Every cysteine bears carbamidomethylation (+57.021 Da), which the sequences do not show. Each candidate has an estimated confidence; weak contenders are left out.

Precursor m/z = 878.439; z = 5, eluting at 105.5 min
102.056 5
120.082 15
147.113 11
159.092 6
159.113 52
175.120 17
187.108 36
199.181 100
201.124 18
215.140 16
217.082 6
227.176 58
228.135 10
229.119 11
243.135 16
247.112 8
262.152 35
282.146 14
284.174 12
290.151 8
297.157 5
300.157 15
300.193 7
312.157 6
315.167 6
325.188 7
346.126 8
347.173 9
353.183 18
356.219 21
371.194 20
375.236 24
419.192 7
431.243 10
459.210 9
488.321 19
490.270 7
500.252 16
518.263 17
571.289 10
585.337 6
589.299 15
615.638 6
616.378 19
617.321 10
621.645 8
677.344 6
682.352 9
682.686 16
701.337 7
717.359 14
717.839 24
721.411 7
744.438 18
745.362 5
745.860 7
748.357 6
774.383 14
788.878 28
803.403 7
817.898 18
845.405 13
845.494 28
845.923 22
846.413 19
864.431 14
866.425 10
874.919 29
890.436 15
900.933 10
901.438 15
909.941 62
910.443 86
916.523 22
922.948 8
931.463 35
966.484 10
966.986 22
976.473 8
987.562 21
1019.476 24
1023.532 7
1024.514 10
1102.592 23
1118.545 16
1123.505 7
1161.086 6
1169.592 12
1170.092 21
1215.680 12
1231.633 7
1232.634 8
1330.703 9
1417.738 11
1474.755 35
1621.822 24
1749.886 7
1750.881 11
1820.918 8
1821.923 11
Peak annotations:
immonium E 102.056
immonium F 120.082
y1 147.113
immonium W 159.092
b4-17(2+) 262.152
int(LEG-18) 282.146
y2 284.174
int(LEG) 300.157
int(SEE) 346.126
int(LLE) 356.219
y3 431.243
int(ELSE) 459.210
y4 617.321
y16(3+) 682.352
y16(3+)+i 682.686
y11(2+) 745.362
y11(2+)+i 745.860
y12(2+) 788.878
y5 803.403
y6 890.436
y14-18(2+) 900.933
y14-18(2+)+i 901.438
y14(2+) 909.941
y14(2+)+i 910.443
y15(2+) 966.484
y15(2+)+i 966.986
y7 1019.476
y8 1118.545
y18-17(2+) 1161.086
y9 1231.633
y9+i 1232.634
b29(2+) 1749.886
Peptide call: (ac)-RLVEVLEGVCSKSDFECHRLLELSEELVESWWFHK [strong]
Bond coverage: 14 of 34
From protein: Protein disulfide isomerase CRELD1 (CRELD1, Q96HD1)
Observed mass: 4387.159 Da
Residues the ladder does not order: R1-R19, E22-L23

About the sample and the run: Sample origin: Homo sapiens. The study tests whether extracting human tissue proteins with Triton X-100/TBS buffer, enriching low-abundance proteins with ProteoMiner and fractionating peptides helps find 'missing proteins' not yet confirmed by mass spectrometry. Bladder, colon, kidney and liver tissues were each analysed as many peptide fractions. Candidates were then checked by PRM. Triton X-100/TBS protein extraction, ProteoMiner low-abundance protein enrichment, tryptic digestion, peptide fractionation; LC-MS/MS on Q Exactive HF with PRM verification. The experiment used HCD for fragmentation.